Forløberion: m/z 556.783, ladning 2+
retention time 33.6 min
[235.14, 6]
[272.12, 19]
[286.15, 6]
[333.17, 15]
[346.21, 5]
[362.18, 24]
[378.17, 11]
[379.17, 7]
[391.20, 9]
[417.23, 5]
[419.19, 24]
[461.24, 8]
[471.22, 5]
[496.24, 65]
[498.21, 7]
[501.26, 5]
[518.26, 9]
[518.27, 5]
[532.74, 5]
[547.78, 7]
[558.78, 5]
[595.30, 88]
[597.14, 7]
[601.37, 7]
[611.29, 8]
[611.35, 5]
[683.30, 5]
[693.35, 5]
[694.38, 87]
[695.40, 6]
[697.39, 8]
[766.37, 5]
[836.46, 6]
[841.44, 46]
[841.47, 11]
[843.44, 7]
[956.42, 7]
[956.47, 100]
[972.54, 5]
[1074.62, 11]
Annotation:
333.17 y3
496.24 y4
595.30 y5
694.38 y6
841.44 y7
956.47 y8
272.12 b3
419.19 b4
518.26 b5
391.20 a4
547.78 precursor-H2O++
378.17 int VYD
461.24 int VDFV
Rank 1: GVDFVVYDAK [99%]
Modifications: none | Calculated mass: 1111.5550 Da | Intensity explained: 72% | Backbone bonds with an ion: 6 of 9 | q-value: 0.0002 | Species: Caulobacter vibrioides | Neutral mass: 1111.551 Da | Cleavage: one end was not made by the enzyme

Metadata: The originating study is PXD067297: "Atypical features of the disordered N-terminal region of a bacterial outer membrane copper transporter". Source species: Caulobacter vibrioides NA1000. Experimental condition: strain: NA1000; medium: PYE. The peptides result from digestion with trypsin. The mass spectrometer was timsTOF Pro.